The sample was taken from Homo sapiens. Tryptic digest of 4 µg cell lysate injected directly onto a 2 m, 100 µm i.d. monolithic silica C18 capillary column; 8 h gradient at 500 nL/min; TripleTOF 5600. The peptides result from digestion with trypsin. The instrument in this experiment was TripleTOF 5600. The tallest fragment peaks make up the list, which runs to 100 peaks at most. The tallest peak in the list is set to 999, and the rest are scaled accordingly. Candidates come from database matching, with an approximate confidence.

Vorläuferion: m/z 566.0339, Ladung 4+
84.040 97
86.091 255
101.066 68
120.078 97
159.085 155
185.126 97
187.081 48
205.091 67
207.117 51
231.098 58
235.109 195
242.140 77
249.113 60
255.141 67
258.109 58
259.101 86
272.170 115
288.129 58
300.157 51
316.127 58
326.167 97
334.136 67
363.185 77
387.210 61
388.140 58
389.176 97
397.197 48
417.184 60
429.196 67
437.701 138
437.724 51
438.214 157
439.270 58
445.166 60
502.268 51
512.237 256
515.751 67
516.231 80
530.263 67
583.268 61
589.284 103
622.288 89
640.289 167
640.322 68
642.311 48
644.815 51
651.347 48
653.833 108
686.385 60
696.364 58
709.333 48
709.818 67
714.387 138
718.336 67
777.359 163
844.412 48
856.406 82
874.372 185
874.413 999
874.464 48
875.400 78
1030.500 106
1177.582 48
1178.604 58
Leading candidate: LALTEWLQEFGVPHQYSSR - high
Mods: none; Calculated mass: 2260.1277 Da; Precursor mass error: -9.4 ppm; Matched intensity: 48%; Backbone bonds with an ion: 8 of 18; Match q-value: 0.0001; Organism: Homo sapiens; Residues the ladder does not order: L1-A2, L3-W6, L7-E9, G11-V12, Y16-R19
Annotation:
- 120.078: imm(F)
- 185.126: b2
- 316.127: EFG-18 internal
- 334.136: EFG internal
- 389.176: y6(2+)
- 429.196: y7-17(2+)
- 437.701: y7(2+)
- 512.237: y4
- 515.751: y9(2+)
- 589.284: y10(2+)
- 622.288: y5-18
- 640.289: y5
- 644.815: y11-18(2+)
- 686.385: a6
- 696.364: b6-18
- 709.333: y12-17(2+)
- 714.387: b6
- 777.359: y6
- 856.406: y7-18
- 874.413: y7
- 1030.500: y9
- 1177.582: y10